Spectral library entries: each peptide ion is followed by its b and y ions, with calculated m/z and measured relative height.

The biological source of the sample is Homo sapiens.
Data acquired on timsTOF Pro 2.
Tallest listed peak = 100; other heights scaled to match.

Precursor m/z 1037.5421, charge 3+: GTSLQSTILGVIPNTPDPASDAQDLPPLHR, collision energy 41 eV
488.272	34	y8^2+
619.367	56	y5
675.331	36	b7
708.865	100	y13^2+
901.499	29	b9
958.520	22	b10
970.977	64	y18^2+
1057.589	68	b11
1162.106	37	y22^2+
1170.673	73	b12

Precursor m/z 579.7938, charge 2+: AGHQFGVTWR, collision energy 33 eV
266.125	45	b3
361.198	59	y2
394.183	62	b4
462.246	48	y3
541.252	50	b5
561.314	30	y4
618.336	56	y5
697.342	48	b7
765.404	100	y6
798.389	62	b8
893.463	98	y7
984.469	47	b9

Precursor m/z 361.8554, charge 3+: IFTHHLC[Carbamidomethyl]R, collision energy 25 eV
293.150	76	y4^2+
335.150	23	y2
361.679	100	y5^2+
412.203	33	y6^2+
448.234	20	y3
485.737	53	y7^2+
585.293	87	y4
722.352	28	y5
823.399	8	y6

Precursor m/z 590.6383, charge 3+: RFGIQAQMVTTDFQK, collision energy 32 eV
275.171	28	y2
301.674	64	b5^2+
337.193	46	b6^2+
361.198	46	b3
401.222	53	b7^2+
422.240	12	y3
474.282	48	b4
537.267	75	y4
602.341	57	b5
638.314	46	y5
673.378	80	b6
739.362	49	y6
801.437	100	b7
838.430	60	y7
932.477	38	b8
969.471	36	y8
1031.546	33	b9
1097.530	20	y9
1132.593	23	b10
1168.567	36	y10

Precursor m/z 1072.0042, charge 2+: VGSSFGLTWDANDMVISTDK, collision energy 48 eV
478.230	100	b5
563.304	16	y5
648.335	32	b7
935.462	45	b9
1022.482	63	y9
1050.489	47	b10
1093.519	22	y10
1208.546	29	y11
1495.673	22	y13
1665.779	37	y15

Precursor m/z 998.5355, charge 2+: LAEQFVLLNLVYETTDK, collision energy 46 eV
262.140	4	y2
314.171	24	b3
363.187	9	y3
442.230	25	b4
464.235	38	y4
589.298	9	b5
593.278	10	y5
688.366	100	b6
756.341	74	y6
801.451	13	b7
855.409	51	y7
914.535	29	b8
968.494	35	y8
1028.578	21	b9
1082.536	92	y9
1141.662	13	b10
1195.620	77	y10
1240.730	14	b11
1308.705	58	y11
1403.793	5	b12
1407.773	31	y12
1532.836	4	b13
1554.841	9	y13
1633.884	2	b14
1682.900	5	y14

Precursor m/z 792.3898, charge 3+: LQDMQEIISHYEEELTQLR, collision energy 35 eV
242.150	82	b2
288.203	81	y2
357.177	67	b3
416.262	46	y3
444.743	60	y7^2+
488.217	48	b4
517.309	85	y4
590.796	6	y9^2+
598.292	57	b10^2+
616.276	57	b5
630.393	51	y5
659.325	71	y10^2+
679.824	56	b11^2+
702.841	100	y11^2+
744.345	37	b12^2+
745.319	30	b6
759.383	51	y12^2+
759.436	17	y6
815.925	47	y13^2+
858.403	20	b7
873.388	48	b14^2+
880.447	53	y14^2+
888.479	34	y7
944.476	61	y15^2+
971.487	22	b8
1009.996	45	y16^2+
1017.521	26	y8
1058.519	36	b9
1067.510	93	y17^2+
1131.539	57	y18^2+
1180.584	38	y9
1195.578	5	b10
1404.675	12	y11
1487.683	5	b12
1517.759	31	y12